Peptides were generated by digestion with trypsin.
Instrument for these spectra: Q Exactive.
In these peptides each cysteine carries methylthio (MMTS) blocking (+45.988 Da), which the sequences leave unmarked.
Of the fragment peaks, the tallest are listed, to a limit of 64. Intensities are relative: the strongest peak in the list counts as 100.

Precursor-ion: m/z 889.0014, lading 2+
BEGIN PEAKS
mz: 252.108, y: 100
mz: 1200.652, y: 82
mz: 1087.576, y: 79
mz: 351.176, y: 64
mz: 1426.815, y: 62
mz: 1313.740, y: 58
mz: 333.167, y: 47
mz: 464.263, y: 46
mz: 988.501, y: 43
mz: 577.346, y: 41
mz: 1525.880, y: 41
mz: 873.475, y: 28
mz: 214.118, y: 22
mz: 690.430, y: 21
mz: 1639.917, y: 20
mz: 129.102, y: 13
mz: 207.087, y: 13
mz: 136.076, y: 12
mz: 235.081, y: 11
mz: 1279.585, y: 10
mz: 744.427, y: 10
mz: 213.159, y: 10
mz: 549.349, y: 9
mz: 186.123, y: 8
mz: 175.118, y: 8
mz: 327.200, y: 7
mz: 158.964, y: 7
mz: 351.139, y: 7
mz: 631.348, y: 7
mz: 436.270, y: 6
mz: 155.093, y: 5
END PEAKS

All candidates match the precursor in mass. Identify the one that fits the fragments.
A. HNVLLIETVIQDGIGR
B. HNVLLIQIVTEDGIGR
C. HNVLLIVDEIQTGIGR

Candidate C: HNVLLIVDEIQTGIGR.

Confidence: near certain, 99%
What each peak is:
y1 +R 175.118
y6 631.348
y7 +I 744.427
y8 +E 873.475
y9 +D 988.501
y10 +V 1087.576
y11 +I 1200.652
y12 +L 1313.740
y13 +L 1426.815
y14 +V 1525.880
y15 +N 1639.917
b2 +HN 252.108
b3 +V 351.176
b4 +L 464.263
b5 +L 577.346
b6 +I 690.430
b2-NH3 235.081
b3-H2O 333.167
a5 549.349
internal NV-CO 186.123
internal VL 213.159
internal NV 214.118
internal NVL 327.200